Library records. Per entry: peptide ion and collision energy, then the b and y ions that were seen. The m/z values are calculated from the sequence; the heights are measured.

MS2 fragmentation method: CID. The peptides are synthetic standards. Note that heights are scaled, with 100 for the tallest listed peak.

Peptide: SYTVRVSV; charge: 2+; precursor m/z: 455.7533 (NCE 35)
[205.12, 7] y_2
[251.10, 34] b_2
[304.19, 4] y_3
[330.71, 4] y_6²⁺
[352.15, 10] b_3
[397.21, 19] b_7²⁺
[412.24, 2] y_7²⁺
[460.29, 5] y_4
[559.36, 17] y_5
[607.32, 7] b_5
[660.40, 100] y_6
[706.39, 11] b_6
[793.42, 11] b_7

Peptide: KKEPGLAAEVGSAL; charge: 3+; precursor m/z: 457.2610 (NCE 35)
[132.10, 2] y_1
[203.14, 2] y_2
[446.26, 4] y_5
[512.30, 1] b_10²⁺
[540.31, 1] b_5
[575.30, 3] y_6
[584.32, 9] b_12²⁺
[619.84, 100] b_13²⁺

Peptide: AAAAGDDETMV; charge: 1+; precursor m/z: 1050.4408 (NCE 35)
[457.20, 4] b_6
[479.22, 1] y_4
[572.23, 4] b_7
[701.27, 16] b_8
[766.29, 14] y_7
[802.32, 37] b_9
[837.33, 16] y_8
[908.37, 22] y_9
[933.36, 100] b_10

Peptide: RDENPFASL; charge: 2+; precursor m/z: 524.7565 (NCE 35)
[219.13, 38] y_2
[272.14, 3] b_2
[290.17, 7] y_3
[380.17, 6] b_6²⁺
[401.18, 2] b_3
[415.69, 22] b_7²⁺
[437.24, 6] y_4
[459.21, 100] b_8²⁺
[515.22, 86] b_4
[534.29, 12] y_5
[759.34, 19] b_6
[830.38, 75] b_7
[917.41, 15] b_8

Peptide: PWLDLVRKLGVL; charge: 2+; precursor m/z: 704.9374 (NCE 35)
[231.17, 2] y_2
[284.14, 31] b_2
[288.19, 2] y_3
[343.24, 2] y_6²⁺
[392.77, 1] y_7²⁺
[397.22, 11] b_3
[401.28, 4] y_4
[440.76, 6] b_7²⁺
[449.32, 2] y_8²⁺
[504.80, 11] b_8²⁺
[506.83, 3] y_9²⁺
[512.25, 29] b_4
[529.37, 10] y_5
[561.35, 55] b_9²⁺
[563.37, 24] y_10²⁺
[589.86, 22] b_10²⁺
[625.33, 55] b_5
[639.39, 100] b_11²⁺
[656.41, 23] y_11²⁺
[685.47, 23] y_6
[724.40, 6] b_6
[784.54, 21] y_7
[880.50, 15] b_7
[897.62, 36] y_8
[1008.60, 15] b_8
[1012.65, 30] y_9
[1121.68, 5] b_9
[1125.74, 40] y_10
[1178.70, 3] b_10
[1277.77, 2] b_11
[1311.81, 2] y_11

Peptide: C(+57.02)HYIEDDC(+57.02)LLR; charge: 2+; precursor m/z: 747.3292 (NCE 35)
[288.20, 2] y_2
[298.10, 44] b_2
[352.15, 1] b_5²⁺
[401.29, 2] y_3
[460.71, 1] y_7²⁺
[461.16, 49] b_3
[467.17, 5] b_7²⁺
[547.19, 2] b_8²⁺
[561.32, 28] y_4
[574.24, 17] b_4
[598.78, 1] y_9²⁺
[660.27, 2] b_10²⁺
[667.31, 19] y_10²⁺
[676.34, 29] y_5
[703.29, 25] b_5
[791.37, 24] y_6
[818.31, 13] b_6
[920.41, 71] y_7
[933.34, 14] b_7
[1033.50, 74] y_8
[1093.37, 2] b_8
[1196.56, 100] y_9
[1206.46, 3] b_9
[1319.54, 7] b_10

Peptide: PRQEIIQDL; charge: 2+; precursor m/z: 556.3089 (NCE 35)
[247.13, 15] y_2
[254.16, 3] b_2
[312.68, 3] b_5²⁺
[369.22, 5] b_6²⁺
[375.19, 18] y_3
[382.22, 1] b_3
[433.25, 26] b_7²⁺
[488.27, 16] y_4
[490.76, 100] b_8²⁺
[511.26, 8] b_4
[601.36, 3] y_5
[624.35, 43] b_5
[737.43, 62] b_6
[858.46, 2] y_7
[865.49, 35] b_7
[980.52, 4] b_8